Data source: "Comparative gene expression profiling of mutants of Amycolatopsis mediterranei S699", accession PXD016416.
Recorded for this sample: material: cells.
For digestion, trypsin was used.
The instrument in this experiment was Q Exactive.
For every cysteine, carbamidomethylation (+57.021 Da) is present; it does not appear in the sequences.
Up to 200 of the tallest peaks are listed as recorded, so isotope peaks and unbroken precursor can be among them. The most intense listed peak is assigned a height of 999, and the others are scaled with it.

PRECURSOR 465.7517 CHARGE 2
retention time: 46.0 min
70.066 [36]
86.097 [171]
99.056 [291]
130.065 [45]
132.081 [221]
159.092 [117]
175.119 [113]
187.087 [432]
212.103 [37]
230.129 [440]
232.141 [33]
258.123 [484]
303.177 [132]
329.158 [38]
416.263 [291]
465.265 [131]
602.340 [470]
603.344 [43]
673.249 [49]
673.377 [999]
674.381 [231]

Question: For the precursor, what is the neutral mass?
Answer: 929.489 Da, found by subtracting 1.00728 from the m/z and multiplying the difference by 2.

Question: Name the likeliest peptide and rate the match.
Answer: AWAWLAGR
Confidence: very high, 99%

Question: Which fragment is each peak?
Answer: Imm-L/I at 86.097 | Imm-W at 159.092 | y1 at 175.119 | a2 at 230.129 | y2 at 232.141 | b2 at 258.123 | y3 at 303.177 | b3 at 329.158 | y4 at 416.263 | y5 at 602.340 | y5 M+1 at 603.344 | y6 at 673.377 | y6 M+1 at 674.381

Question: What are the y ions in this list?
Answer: y1, y2, y3, y4, y5 and y6.